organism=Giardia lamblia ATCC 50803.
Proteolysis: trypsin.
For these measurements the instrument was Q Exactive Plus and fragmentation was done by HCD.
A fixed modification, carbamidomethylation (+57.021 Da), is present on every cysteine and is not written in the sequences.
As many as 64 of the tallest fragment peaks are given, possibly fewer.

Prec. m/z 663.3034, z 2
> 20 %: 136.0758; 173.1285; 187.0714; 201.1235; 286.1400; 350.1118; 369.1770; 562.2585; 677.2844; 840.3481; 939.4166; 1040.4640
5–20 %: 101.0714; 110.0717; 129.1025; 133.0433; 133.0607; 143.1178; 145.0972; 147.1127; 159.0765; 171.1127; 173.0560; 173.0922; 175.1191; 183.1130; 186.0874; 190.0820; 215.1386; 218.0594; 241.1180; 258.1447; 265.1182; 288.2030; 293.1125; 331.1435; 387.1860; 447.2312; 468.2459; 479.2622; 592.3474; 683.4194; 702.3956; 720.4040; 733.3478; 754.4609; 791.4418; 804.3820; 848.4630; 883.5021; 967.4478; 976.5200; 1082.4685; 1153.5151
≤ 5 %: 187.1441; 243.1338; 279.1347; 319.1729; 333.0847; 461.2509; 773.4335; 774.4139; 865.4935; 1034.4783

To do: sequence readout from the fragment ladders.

Precursor: m/z 663.3034; charge: 2+; neutral mass: 1324.592 Da.

y series, read from the C-terminus, beginning at water plus a proton (19.018):
y1 175.1191: +156.1013 = R
y3 319.1729: +144.0538 = a gap (could be G + S, in either order)
y4 447.2312: +128.0583 = Q
y5 562.2585: +115.0273 = D
y6 677.2844: +115.0259 = D
y7 840.3481: +163.0637 = Y
y8 939.4166: +99.0685 = V
y9 1040.4640: +101.0474 = T
Step from the last y ion to MH+: 285.14 = a gap (could be E + R, or V + W, in either order)

The b series goes from the N-terminus, and its starting value is a proton (1.007):
b? 187.0714: +186.0641 = a gap (could be W, or A + D, or E + G, in either order)
b? 286.1400: +99.0686 = V
b? 387.1860: +101.0460 = T

That gives <gap 186.0641>VTVYDDQ<gap 144.0538>R; these steps do not settle the rest.

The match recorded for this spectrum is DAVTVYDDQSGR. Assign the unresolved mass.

186.0641 = DA (calculated 186.064)
144.0538 = SG (calculated 144.053)
Whole peptide: calculated 1324.590 Da, measured 1324.592.

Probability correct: 0.99
Peak identities:
175.1191	y1+
319.1729	y3+
447.2312	y4+
562.2585	y5+
677.2844	y6+
840.3481	y7+
939.4166	y8+
1040.4640	y9+
187.0714	b2+
286.1400	b3+
387.1860	b4+
369.1770	b4-H2O+
468.2459	b5-H2O+
159.0765	a2+
258.1447	a3+
143.1178	AV-CO internal
171.1127	AV internal
173.1285	VT-CO internal
183.1130	VT-H2O internal
201.1235	VT internal
101.0714	Q immonium
136.0758	Y immonium